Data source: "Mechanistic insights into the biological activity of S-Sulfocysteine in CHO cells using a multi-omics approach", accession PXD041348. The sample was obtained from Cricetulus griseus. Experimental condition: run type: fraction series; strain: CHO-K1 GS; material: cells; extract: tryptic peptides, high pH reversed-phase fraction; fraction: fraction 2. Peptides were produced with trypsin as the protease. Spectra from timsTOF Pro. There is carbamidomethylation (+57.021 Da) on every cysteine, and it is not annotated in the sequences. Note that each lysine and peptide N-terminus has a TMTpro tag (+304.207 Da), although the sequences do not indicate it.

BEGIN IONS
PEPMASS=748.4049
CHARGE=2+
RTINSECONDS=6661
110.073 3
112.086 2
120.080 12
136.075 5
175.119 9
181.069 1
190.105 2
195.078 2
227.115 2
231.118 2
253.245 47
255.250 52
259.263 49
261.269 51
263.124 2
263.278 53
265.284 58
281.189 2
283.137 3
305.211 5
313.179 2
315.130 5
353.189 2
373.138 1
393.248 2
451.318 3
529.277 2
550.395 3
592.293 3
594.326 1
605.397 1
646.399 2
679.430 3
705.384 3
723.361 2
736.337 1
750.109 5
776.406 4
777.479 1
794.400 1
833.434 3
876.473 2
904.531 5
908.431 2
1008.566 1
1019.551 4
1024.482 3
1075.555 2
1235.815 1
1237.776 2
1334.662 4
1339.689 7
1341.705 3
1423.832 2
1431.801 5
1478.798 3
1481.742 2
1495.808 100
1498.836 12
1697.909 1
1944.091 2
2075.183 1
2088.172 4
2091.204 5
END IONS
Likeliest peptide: GDDIQLEFVR
Probability correct: 0.65
Not ruled out: another sequence or form (0.35)
Observed mass: 1494.795 Da
Assigned peaks:
112.086 imm. R-NH3
120.080 imm. F
175.119 y1+
592.293 b3+
705.384 b4+
833.434 b5+
904.531 y7+
1019.551 y8+
1075.555 b7+
1495.808 prec+